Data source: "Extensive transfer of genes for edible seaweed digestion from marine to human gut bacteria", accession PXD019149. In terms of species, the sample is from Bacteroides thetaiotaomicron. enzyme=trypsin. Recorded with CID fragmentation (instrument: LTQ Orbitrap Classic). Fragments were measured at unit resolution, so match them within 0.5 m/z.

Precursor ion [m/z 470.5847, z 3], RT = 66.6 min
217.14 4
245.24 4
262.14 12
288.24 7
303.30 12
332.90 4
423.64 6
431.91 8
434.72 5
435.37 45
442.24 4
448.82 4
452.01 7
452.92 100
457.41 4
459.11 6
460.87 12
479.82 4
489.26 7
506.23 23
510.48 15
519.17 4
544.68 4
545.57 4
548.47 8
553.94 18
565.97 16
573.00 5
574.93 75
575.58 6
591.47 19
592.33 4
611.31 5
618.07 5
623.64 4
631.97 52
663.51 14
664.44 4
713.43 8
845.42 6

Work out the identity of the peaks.
y2 288.24; y3 435.37; y4 548.47; y5 663.51; y7^2 452.92; y8^2 510.48; y9^2 574.93; y10^2 631.97; b2 262.14; b4 506.23; b7^2 431.91; y9-18^2 565.97; b2-17 245.24; b4-17 489.26; b7-17 845.42; y5 M+1 664.44

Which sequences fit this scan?
FNEDLKDIFIR
Assignment confidence: 0.99

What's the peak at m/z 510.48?
At m/z 510.48: y8^2, corresponding to the last 8 residues (DLKDIFIR), charge 2+.

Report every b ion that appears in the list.
b2, b4 and b7.

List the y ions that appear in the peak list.
y2, y3, y4, y5, y7, y8, y9 and y10.